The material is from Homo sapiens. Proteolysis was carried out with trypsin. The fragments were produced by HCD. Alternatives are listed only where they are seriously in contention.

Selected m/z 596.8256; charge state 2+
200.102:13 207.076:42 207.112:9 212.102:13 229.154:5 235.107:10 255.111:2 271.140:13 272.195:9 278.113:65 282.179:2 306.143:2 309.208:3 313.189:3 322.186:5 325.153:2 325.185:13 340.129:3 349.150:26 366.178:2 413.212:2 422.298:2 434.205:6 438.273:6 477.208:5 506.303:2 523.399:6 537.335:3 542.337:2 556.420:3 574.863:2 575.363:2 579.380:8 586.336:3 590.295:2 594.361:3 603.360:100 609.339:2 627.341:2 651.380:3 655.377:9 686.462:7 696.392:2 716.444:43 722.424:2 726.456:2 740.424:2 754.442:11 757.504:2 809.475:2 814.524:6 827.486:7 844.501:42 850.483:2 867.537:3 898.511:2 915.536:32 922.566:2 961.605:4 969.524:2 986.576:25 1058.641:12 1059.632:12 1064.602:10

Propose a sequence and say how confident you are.
- (+43.01)-YAAQLPALFR (99%)

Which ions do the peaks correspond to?
int(AQ) = 200.102, b1 = 207.076, int(AAQ) = 271.140, b2 = 278.113, int(LPA) = 282.179, int(AQL) = 313.189, y2 = 322.186, b3 = 349.150, b4 = 477.208, y4 = 506.303, y5-NH3 = 586.336, b5 = 590.295, y5 = 603.360, y6 = 716.444, y7 = 844.501, y8-NH3 = 898.511, y8 = 915.536, y9 = 986.576

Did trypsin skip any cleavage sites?
No site was missed.

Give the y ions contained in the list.
y2, y4, y5, y6, y7, y8 and y9.

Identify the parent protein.
Proline-, glutamic acid- and leucine-rich protein 1 (PELP1, Q8IZL8), residues 161 to 170.